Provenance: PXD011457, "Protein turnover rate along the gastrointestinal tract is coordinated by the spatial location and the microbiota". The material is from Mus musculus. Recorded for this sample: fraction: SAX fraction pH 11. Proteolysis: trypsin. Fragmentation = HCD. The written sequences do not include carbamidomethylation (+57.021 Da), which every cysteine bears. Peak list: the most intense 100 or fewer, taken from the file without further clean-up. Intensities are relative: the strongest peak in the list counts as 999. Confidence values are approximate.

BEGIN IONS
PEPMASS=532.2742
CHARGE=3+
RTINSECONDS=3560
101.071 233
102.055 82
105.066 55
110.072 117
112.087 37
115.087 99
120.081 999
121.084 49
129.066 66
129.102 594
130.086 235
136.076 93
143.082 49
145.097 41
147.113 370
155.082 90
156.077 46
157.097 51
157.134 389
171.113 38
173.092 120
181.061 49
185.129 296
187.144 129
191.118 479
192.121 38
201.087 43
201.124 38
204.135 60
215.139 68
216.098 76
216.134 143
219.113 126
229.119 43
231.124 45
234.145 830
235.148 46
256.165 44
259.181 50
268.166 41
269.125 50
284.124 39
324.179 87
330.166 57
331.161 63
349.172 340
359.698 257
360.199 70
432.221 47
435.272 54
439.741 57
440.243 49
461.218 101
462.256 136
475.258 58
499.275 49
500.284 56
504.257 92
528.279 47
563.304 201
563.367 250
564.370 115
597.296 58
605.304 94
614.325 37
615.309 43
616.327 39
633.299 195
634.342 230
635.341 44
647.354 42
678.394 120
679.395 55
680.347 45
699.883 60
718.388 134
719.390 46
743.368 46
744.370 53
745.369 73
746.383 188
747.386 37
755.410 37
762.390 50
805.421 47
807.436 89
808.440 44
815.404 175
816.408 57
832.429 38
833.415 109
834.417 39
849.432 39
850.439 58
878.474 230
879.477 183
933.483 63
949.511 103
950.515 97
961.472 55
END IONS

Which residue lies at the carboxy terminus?
K = lysine.

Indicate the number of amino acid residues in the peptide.
14 residues long.

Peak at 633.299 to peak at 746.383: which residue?
They sit 113.084 apart, and that matches leucine or isoleucine (L/I) (residue mass 113.084).

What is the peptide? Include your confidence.
AFERELSQATIDSK
Confidence: 0.99

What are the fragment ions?
101.071 (Q immonium); 102.055 (E immonium); 112.087 (R-17 immonium); 120.081 (F immonium); 121.084 (F immonium M+1); 129.102 (y1-18); 130.086 (y1-17); 145.097 (AT-28 internal); 147.113 (y1); 155.082 (AT-18 internal); 173.092 (AT internal); 187.144 (TI-28 internal); 191.118 (a2); 192.121 (a2 M+1); 201.124 (LS internal); 215.139 (TI internal); 216.098 (SQ internal); 216.134 (y2-18); 219.113 (b2); 229.119 (ID internal); 234.145 (y2); 235.148 (y2 M+1); 330.166 (ELS internal); 331.161 (y3-18); 349.172 (y3); 462.256 (y4); 504.257 (b4); 528.279 (EREL internal); 563.304 (y5); 605.304 (a5); 615.309 (b11-17(2+)); 616.327 (y6-18); 633.299 (b5); 634.342 (y6); 635.341 (y6 M+1); 680.347 (y12-17(2+)); 718.388 (a6); 719.390 (a6 M+1); 745.369 (y7-17); 746.383 (b6); 747.386 (b6 M+1); 805.421 (a7); 815.404 (b7-18); 816.408 (b7-18 M+1); 833.415 (b7); 834.417 (b7 M+1); 849.432 (y8); 933.483 (a8); 961.472 (b8)
Probable co-eluting peptide: LAAEDFRLK (2+), giving 185.129 (b2); 256.165 (b3); 563.367 (y4); 678.394 (y5); 807.436 (y6); 878.474 (y7); 949.511 (y8)